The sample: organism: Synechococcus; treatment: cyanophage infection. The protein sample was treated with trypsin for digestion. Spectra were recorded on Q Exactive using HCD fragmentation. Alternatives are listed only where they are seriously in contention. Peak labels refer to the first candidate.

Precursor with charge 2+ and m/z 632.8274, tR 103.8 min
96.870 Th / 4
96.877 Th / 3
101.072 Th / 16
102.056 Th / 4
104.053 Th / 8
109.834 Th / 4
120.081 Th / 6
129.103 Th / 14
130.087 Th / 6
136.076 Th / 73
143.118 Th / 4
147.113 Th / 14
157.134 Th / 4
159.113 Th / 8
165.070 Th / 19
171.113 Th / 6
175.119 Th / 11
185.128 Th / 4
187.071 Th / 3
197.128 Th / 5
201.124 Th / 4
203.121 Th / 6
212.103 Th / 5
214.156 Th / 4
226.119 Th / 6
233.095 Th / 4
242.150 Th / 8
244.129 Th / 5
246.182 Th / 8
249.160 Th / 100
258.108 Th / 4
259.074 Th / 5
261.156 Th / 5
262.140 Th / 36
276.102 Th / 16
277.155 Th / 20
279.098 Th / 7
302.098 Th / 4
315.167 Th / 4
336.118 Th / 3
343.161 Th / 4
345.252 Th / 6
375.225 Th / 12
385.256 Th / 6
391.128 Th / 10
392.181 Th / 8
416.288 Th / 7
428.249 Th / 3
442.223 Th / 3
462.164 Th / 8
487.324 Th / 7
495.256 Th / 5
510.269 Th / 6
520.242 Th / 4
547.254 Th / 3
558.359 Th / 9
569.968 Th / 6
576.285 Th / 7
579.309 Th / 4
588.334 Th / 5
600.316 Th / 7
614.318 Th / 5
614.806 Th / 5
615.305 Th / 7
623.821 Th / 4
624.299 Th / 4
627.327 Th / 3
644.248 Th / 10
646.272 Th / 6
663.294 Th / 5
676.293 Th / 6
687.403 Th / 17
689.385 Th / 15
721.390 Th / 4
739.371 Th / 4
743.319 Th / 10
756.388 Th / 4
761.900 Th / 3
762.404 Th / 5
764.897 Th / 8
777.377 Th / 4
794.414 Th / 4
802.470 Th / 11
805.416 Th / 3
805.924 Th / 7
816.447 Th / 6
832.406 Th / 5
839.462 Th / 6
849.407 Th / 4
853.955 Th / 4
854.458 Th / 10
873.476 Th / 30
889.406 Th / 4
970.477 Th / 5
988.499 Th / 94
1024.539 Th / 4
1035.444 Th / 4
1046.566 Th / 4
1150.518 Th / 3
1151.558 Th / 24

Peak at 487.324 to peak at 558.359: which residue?
Subtraction gives 71.035, which matches the residue mass of alanine (A) (71.037).

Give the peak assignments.
y1 +K at 147.113; y2 +V at 246.182; y3 +V at 345.252; y4 +A at 416.288; y5 +A at 487.324; y6 +A at 558.359; y7 +E at 687.403; y8 +E at 816.447; y9 +G at 873.476; y10 +N[Deamidated] at 988.499; y11 +Y at 1151.558; y11++ at 576.285; b2 +IY at 277.155; b3 +N[Deamidated] at 392.181; y1-H2O at 129.103; y1-NH3 at 130.087; y10-H2O at 970.477; a2 at 249.160; precursor-H2O++ at 623.821; internal-AV-CO at 143.118; internal-AV at 171.113; internal-GE at 187.071; internal-AAV at 242.150; internal-YN[Deamidated] at 279.098; internal-N[Deamidated]GE at 302.098; internal-YN[Deamidated]G at 336.118; internal-EAAA at 343.161; Imm-E at 102.056; Imm-Y at 136.076

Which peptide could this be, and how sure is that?
IYN[Deamidated]GEEAAAVVK [very strong]

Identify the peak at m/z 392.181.
The ion b3 gives the peak at m/z 392.181; it corresponds to the first 3 residues (IYN), charge 1+.